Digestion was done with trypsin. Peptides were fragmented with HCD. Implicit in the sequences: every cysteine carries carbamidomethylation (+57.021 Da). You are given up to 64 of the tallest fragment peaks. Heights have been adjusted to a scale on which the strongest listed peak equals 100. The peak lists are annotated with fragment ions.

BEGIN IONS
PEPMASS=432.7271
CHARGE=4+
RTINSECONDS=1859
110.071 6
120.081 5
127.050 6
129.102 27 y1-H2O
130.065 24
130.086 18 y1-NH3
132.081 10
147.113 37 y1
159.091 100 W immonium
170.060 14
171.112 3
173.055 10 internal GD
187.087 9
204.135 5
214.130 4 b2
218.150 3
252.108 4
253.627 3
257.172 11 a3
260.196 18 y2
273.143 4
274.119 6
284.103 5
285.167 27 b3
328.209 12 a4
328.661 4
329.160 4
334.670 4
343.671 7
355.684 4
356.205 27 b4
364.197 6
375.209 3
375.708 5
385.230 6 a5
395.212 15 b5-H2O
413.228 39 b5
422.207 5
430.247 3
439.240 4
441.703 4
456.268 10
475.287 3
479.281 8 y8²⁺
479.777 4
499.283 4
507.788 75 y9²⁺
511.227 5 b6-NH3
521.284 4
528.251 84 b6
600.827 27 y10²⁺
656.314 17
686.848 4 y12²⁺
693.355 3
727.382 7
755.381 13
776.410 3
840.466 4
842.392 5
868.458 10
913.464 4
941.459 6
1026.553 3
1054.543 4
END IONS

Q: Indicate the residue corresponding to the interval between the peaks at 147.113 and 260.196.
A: Here the gap is 113.083, a match for leucine or isoleucine (L/I) with its residue mass of 113.084.

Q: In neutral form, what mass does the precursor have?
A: 1726.879 Da; that is (m/z − 1.00728) times 4.

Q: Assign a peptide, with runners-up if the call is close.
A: RGAAGDWGERANQVLK
Confidence: confident
Other contenders: none close

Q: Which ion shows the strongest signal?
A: The identity of the m/z 159.091 peak is W immonium: the immonium ion of tryptophan.